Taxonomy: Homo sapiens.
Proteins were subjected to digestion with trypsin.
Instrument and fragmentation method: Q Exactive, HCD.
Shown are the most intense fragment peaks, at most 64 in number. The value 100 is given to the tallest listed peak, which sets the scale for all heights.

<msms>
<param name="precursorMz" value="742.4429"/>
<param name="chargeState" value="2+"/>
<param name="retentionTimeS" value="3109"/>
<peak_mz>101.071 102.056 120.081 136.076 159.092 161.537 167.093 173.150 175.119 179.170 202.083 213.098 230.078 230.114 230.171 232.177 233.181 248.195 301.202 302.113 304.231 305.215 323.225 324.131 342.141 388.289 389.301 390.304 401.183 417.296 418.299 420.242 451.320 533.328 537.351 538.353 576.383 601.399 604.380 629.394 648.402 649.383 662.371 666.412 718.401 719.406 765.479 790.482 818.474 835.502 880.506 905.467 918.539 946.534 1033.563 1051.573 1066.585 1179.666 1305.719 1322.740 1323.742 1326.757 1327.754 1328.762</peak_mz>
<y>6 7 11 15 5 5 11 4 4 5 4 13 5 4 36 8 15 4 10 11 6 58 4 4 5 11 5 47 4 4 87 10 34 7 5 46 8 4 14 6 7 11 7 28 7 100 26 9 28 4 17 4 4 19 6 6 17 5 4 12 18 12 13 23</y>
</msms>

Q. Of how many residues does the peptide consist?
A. Residue count: 7.

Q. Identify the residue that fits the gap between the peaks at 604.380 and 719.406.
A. Observed difference: 115.026. Matching residue: aspartate (D). Residue mass: 115.027.

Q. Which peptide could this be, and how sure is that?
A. [TMTpro]-LWDVQSK[TMTpro] [secure]

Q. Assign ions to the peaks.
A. 101.071 [Imm-Q], 159.092 [Imm-W], 302.113 [int. WD], 305.215 [intact tag], 390.304 [a1], 401.183 [int. WDV], 418.299 [b1], 451.320 [y1], 538.353 [y2], 576.383 [a2], 604.380 [b2], 648.402 [y3-H2O], 649.383 [y3-NH3], 666.412 [y3], 719.406 [b3], 765.479 [y4], 790.482 [a4], 818.474 [b4], 880.506 [y5], 918.539 [a5], 946.534 [b5], 1033.563 [b6], 1066.585 [y6]

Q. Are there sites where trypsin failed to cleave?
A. No site was missed.

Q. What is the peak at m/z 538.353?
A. m/z 538.353 is assigned as y2, that is, the last 2 residues (SK), charge 1+.